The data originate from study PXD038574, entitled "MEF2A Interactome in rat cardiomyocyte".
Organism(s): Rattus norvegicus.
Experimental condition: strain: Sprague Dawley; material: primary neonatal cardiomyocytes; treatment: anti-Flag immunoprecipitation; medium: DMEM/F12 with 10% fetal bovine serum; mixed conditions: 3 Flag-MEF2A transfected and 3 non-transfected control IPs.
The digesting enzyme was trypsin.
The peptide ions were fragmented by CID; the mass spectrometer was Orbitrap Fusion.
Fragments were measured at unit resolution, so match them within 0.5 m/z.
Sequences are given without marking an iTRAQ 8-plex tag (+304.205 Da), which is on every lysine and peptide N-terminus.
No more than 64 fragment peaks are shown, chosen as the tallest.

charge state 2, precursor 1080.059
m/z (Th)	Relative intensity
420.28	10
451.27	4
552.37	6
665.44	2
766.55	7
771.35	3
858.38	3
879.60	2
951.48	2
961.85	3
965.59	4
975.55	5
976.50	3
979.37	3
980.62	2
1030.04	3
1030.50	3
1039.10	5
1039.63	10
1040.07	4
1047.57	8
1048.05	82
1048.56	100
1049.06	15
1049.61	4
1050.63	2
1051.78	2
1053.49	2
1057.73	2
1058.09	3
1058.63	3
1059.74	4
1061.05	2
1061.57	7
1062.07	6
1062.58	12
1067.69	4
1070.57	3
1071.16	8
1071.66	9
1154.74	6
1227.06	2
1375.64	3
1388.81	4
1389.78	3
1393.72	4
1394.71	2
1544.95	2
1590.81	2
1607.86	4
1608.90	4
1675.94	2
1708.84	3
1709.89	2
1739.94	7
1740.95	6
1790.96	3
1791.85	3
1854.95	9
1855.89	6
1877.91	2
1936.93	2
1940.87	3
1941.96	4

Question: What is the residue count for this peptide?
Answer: 14 residues in total.

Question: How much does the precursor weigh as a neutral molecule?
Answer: 2158.103 Da = 2 × (m/z − 1.00728).

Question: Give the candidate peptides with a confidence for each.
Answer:
1. DSTYSM(+15.99)SSTLTLTK - 0.99

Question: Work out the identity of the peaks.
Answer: y1 +K = 451.27, y2 +T = 552.37, y3 +L = 665.44, y4 +T = 766.55, y5 +L = 879.60, y7 +ST = 1067.69, y8 +S = 1154.74, y10 +SM(+15.99) = 1388.81, y13 +STY = 1739.94, b1 +D = 420.28, b4 +STY = 771.35, b5 +S = 858.38, b10 = 1393.72, b12 +TL = 1607.86, b13 +T = 1708.84, b10-H2O = 1375.64, b12-NH3 = 1590.81, precursor-H2O 2+ = 1071.16, y10 iso1 = 1389.78, b10 iso1 = 1394.71, b12 iso1 = 1608.90, b13 iso1 = 1709.89, y13 iso1 = 1740.95